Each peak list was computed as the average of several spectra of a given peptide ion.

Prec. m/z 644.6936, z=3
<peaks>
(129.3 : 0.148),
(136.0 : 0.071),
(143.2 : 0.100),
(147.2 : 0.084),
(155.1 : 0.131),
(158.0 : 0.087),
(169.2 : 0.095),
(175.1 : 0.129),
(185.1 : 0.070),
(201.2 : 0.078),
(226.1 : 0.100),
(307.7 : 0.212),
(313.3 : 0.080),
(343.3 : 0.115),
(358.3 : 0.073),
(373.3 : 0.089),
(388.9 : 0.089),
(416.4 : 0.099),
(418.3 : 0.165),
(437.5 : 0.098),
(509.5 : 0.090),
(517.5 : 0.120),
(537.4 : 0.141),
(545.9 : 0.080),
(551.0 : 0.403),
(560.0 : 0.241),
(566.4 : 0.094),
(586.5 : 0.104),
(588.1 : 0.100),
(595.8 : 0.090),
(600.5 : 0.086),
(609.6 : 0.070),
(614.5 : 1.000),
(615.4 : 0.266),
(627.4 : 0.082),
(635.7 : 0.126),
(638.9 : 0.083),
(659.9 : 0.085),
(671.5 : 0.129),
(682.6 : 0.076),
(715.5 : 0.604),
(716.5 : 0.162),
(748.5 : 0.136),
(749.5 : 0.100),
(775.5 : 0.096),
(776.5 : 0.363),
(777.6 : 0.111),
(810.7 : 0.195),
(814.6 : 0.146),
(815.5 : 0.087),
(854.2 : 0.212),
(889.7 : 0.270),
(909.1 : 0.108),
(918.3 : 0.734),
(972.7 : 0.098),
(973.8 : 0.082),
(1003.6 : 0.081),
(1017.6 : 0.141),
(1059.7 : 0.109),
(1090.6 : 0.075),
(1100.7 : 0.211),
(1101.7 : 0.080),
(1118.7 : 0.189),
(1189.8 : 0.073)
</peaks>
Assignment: PGASPRPIPSGTVTPVSGVR (very high)
Mods: none | Theoretical neutral mass: 1931.0589 Da | Share of listed intensity explained: 77% | Backbone bonds with an ion: 16 of 19 | Order taken from the database: P5-R6, S17-V19
Explained peaks:
<peaks>
(129.3 : 0.148) = ?,
(136.0 : 0.071) = ?,
(143.2 : 0.100) = ?,
(147.2 : 0.084) = ?,
(155.1 : 0.131) = b2,
(158.0 : 0.087) = ?,
(169.2 : 0.095) = ?,
(175.1 : 0.129) = y1,
(185.1 : 0.070) = ?,
(201.2 : 0.078) = ?,
(226.1 : 0.100) = b3,
(307.7 : 0.212) = y6 2+,
(313.3 : 0.080) = ?,
(343.3 : 0.115) = ?,
(358.3 : 0.073) = y7 2+,
(373.3 : 0.089) = ?,
(388.9 : 0.089) = b8 2+,
(416.4 : 0.099) = ?,
(418.3 : 0.165) = y4,
(437.5 : 0.098) = b9 2+,
(509.5 : 0.090) = b11 2+,
(517.5 : 0.120) = y5,
(537.4 : 0.141) = ?,
(545.9 : 0.080) = ?,
(551.0 : 0.403) = b12-H2O 2+,
(560.0 : 0.241) = b12 2+,
(566.4 : 0.094) = b6,
(586.5 : 0.104) = ?,
(588.1 : 0.100) = ?,
(595.8 : 0.090) = ?,
(600.5 : 0.086) = b13-H2O 2+,
(609.6 : 0.070) = b13 2+,
(614.5 : 1.000) = y6,
(615.4 : 0.266) = y6 isotope,
(627.4 : 0.082) = ?,
(635.7 : 0.126) = y13 2+,
(638.9 : 0.083) = prec-H2O 3+,
(659.9 : 0.085) = b14 2+,
(671.5 : 0.129) = ?,
(682.6 : 0.076) = ?,
(715.5 : 0.604) = y7,
(716.5 : 0.162) = y7 isotope,
(748.5 : 0.136) = a8,
(749.5 : 0.100) = ?,
(775.5 : 0.096) = ?,
(776.5 : 0.363) = b8,
(777.6 : 0.111) = b8 isotope,
(810.7 : 0.195) = y16 2+,
(814.6 : 0.146) = y8,
(815.5 : 0.087) = y8 isotope,
(854.2 : 0.212) = y17 2+,
(889.7 : 0.270) = y18 2+,
(909.1 : 0.108) = y19-H2O 2+,
(918.3 : 0.734) = y19 2+,
(972.7 : 0.098) = y10,
(973.8 : 0.082) = ?,
(1003.6 : 0.081) = ?,
(1017.6 : 0.141) = b11,
(1059.7 : 0.109) = y11,
(1090.6 : 0.075) = a12,
(1100.7 : 0.211) = b12-H2O,
(1101.7 : 0.080) = ?,
(1118.7 : 0.189) = b12,
(1189.8 : 0.073) = a13
</peaks>

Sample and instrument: organism=Zea mays. Precursor fragmentation: HCD. Fragment m/z values are accurate only to about 0.5.